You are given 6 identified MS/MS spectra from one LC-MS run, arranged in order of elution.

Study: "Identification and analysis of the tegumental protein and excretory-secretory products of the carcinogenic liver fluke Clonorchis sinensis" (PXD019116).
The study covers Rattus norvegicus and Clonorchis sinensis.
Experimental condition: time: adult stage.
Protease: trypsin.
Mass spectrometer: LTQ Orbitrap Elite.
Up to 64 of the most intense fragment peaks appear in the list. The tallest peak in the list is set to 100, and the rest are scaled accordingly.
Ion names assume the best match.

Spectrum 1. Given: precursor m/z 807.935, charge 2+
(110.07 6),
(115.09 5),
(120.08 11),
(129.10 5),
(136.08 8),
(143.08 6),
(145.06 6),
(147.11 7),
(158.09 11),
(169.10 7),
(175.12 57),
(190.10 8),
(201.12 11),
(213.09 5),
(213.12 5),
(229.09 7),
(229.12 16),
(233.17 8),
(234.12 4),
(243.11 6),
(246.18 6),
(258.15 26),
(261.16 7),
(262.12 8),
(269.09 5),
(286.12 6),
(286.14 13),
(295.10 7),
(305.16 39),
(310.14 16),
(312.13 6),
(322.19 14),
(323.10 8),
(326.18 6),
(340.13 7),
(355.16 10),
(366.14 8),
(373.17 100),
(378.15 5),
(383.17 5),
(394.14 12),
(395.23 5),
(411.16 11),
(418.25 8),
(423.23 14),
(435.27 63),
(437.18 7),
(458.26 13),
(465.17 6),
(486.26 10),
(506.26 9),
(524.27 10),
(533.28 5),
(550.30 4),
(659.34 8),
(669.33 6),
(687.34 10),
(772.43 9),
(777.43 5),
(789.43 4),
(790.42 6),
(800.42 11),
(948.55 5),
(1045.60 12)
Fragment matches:
mz,ion
1045.60,y9
411.16,b5-NH3
136.08,immonium Y
147.11,y1
246.18,y2
143.08,b2
115.09,a2
948.55,y8
129.10,y1-H2O
550.30,y10-NH3++
Match: AANNGAAPPDLTYIVK
P(correct): 90%
Intensity explained: 9%
Backbone bonds with an ion: 5 of 15
Source protein: Iso-1-cytochrome c (CSKR_100245, A0A8T1MK39)
Species: Clonorchis sinensis

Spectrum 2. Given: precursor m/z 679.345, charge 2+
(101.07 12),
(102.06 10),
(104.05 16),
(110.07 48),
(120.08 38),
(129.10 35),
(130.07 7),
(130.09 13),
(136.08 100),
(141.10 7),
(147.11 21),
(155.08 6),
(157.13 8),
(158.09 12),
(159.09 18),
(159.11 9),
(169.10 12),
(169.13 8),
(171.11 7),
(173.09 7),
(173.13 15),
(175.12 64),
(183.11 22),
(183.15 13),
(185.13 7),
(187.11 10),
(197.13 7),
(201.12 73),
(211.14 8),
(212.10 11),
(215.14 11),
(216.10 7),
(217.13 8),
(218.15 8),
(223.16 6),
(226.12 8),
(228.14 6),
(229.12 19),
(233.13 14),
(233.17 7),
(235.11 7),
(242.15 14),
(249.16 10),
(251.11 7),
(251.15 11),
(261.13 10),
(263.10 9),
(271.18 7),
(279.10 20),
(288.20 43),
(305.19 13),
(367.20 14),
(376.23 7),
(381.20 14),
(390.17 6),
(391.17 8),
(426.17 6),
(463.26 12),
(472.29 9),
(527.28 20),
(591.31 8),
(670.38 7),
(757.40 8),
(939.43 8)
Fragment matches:
mz,ion
136.08,immonium Y
201.12,a2
120.08,immonium F
129.10,y1-H2O
147.11,y1
229.12,b2
130.09,y1-NH3
305.19,y3
463.26,y5
101.07,immonium Q
102.06,a1
218.15,y2
591.31,y6
376.23,y4
426.17,int. YDF
Match: EVYDFLQSASAK
P(correct): 99%
Intensity explained: 38%
Backbone bonds with an ion: 7 of 11

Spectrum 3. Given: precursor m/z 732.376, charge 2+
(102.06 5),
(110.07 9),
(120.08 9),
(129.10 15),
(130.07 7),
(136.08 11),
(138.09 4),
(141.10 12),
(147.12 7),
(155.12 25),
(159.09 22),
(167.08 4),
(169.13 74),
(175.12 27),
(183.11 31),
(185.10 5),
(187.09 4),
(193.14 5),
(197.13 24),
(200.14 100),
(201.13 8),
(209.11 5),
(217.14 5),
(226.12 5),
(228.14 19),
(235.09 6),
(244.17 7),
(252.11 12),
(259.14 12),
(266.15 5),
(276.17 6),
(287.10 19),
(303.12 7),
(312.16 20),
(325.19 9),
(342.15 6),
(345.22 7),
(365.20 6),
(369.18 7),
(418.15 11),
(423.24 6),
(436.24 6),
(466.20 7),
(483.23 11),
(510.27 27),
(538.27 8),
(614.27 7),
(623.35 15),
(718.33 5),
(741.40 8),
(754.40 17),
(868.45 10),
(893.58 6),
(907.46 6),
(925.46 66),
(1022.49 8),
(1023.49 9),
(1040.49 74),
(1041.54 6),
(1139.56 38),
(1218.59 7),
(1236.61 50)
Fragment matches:
mz,ion
200.14,a2
169.13,int. PV-CO
1040.49,y9
925.46,y8
1236.61,y11
1139.56,y10
183.11,int. IS-H2O
175.12,y1
510.27,y4
197.13,int. PV
312.16,int. PVD
287.10,int. DGN
228.14,b2
754.40,y6
623.35,y5
259.14,y2-NH3
868.45,y7
1023.49,y9-H2O 13C
120.08,immonium F
325.19,b3
201.13,int. IS
1022.49,y9-H2O
303.12,int. GNM
369.18,int. PVDG
1218.59,y11-H2O
614.27,int. PVDGNM
423.24,y3
276.17,y2
907.46,y8-H2O
Match: NLPVDGNMISFTR
P(correct): 99%
Intensity explained: 73%
Backbone bonds with an ion: 11 of 12

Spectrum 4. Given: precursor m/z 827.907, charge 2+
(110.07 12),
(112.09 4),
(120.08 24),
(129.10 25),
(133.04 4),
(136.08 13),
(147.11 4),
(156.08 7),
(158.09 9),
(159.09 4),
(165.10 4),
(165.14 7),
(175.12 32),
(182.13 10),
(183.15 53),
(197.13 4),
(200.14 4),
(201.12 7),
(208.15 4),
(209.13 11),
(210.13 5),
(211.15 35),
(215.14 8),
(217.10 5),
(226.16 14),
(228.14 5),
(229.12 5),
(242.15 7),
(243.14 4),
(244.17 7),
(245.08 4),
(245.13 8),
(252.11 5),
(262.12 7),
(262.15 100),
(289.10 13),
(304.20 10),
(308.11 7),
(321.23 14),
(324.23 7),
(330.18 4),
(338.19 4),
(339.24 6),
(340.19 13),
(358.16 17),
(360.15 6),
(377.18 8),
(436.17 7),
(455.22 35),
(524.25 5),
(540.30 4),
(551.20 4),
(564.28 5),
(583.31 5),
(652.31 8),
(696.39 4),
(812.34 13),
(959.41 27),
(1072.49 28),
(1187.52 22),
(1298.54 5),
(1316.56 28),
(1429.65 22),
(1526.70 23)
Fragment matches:
mz,ion
262.15,y2
183.15,int. PL-CO
455.22,int. PLED
211.15,int. PL
175.12,y1
1316.56,y10
1072.49,y8
959.41,y7
120.08,immonium F
1526.70,y12
1429.65,y11
1187.52,y9
358.16,int. LED
321.23,b3-H2O
226.16,b2
340.19,b6-NH3++
289.10,int. C[Carbamidomethyl]Q
812.34,y6
209.13,b2-NH3
158.09,y1-NH3
215.14,int. LE-CO
245.13,y2-NH3
377.18,y3
652.31,y5
201.12,int. DI-CO
436.17,int. FC[Carbamidomethyl]Q
308.11,int. FC[Carbamidomethyl]
339.24,b3
360.15,y3-NH3
583.31,b5
524.25,y4
229.12,int. DI
243.14,int. LE
112.09,immonium R-NH3
133.04,immonium C(cam)
696.39,b6
245.08,int. ED
208.15,b2-H2O
Match: KPLEDIFC[Carbamidomethyl]QFDSR
P(correct): 99%
Intensity explained: 78%
Backbone bonds with an ion: 12 of 12

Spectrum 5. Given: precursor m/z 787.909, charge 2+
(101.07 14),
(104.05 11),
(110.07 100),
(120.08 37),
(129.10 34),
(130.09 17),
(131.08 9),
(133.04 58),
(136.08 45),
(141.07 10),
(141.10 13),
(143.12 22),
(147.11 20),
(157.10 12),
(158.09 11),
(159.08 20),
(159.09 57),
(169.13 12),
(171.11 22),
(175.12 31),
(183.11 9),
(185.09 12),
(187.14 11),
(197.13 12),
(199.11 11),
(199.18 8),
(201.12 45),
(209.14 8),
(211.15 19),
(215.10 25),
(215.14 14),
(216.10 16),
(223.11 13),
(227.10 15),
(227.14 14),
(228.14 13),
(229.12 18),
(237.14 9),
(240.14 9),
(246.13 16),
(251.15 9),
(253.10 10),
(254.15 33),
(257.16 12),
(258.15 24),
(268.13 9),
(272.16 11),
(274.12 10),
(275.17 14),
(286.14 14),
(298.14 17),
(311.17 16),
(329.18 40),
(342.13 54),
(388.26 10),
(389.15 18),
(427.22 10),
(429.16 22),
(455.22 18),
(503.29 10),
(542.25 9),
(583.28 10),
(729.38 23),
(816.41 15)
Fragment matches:
mz,ion
159.09,immonium W
342.13,int. PED
329.18,b4
129.10,y1-H2O
254.15,b3-H2O
258.15,y2-NH3
729.38,y6
429.16,int. SPED
159.08,b2
147.11,y1
455.22,int. PEDL
130.09,y1-NH3
311.17,b4-H2O
816.41,y7
101.07,immonium Q
275.17,y2
257.16,y2-H2O
104.05,immonium M
272.16,b3
503.29,y4
388.26,y3
141.07,b2-H2O
583.28,int. PEDLQ
131.08,a2
Match: GTLGIWMSPEDLQK
P(correct): 99%
Intensity explained: 40%
Backbone bonds with an ion: 9 of 13

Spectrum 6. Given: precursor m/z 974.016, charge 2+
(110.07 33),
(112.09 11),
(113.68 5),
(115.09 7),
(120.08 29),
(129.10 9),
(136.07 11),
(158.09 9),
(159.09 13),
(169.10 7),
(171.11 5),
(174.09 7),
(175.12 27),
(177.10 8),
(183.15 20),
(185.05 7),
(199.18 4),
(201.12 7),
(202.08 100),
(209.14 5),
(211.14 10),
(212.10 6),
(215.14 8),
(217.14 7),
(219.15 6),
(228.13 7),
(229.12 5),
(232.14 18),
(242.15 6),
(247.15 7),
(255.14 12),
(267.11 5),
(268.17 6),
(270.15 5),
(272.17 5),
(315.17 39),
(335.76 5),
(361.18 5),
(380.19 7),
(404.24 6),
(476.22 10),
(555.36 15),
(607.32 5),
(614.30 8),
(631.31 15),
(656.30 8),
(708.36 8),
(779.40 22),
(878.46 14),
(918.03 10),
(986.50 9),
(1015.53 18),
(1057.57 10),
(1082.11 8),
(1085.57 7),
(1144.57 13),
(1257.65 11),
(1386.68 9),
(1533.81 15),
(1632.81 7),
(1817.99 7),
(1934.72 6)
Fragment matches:
mz,ion
202.08,b2
315.17,b3
110.07,immonium H
120.08,immonium F
175.12,y1
779.40,y7
232.14,y2
1015.53,y9
878.46,y8
1144.57,y10
112.09,immonium R-NH3
1257.65,y11
158.09,y1-NH3
1386.68,y12
708.36,y6
201.12,int. VE-CO
185.05,b2-NH3
247.15,int. VF
380.19,int. LEH
1632.81,y14
228.13,int. NL
174.09,a2
607.32,y5
267.11,int. EH
361.18,y3
229.12,int. VE
171.11,int. VA
Match: SNLVFELEHVATFVEGR
P(correct): 99%
Intensity explained: 59%
Backbone bonds with an ion: 13 of 16
Source protein: SH3 domain-containing protein (CSKR_110978, A0A8T1ME83)
Species: Clonorchis sinensis